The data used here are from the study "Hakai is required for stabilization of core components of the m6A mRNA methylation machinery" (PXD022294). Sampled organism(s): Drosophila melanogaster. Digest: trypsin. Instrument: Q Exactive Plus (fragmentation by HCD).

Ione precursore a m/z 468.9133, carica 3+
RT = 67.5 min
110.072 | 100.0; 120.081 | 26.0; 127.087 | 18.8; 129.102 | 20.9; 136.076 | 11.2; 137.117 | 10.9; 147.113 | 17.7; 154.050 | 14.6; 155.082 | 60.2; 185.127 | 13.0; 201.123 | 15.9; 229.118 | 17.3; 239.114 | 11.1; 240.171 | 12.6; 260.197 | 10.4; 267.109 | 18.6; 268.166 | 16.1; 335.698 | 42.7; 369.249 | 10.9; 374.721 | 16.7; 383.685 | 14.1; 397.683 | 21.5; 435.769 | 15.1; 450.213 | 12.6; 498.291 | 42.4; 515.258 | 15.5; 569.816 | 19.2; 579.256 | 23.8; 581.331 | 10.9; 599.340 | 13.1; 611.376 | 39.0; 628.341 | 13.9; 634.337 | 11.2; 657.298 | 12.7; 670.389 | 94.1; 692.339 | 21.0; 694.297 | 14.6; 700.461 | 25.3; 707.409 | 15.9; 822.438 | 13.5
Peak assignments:
mz,ion
185.127,y1
369.249,y3
498.291,y4
611.376,y5
374.721,y6^2
569.816,y10^2
634.337,y11^2
267.109,b2
657.298,b6
397.683,b7^2
239.114,a2
110.072,immonium H
120.081,immonium F
Putative peptide: HEGVFSHIEALR[Label:13C(6)15N(4)] (very strong, 99%)
Modified residues: a heavy SILAC label on R12; Backbone bonds with an ion: 7 of 11; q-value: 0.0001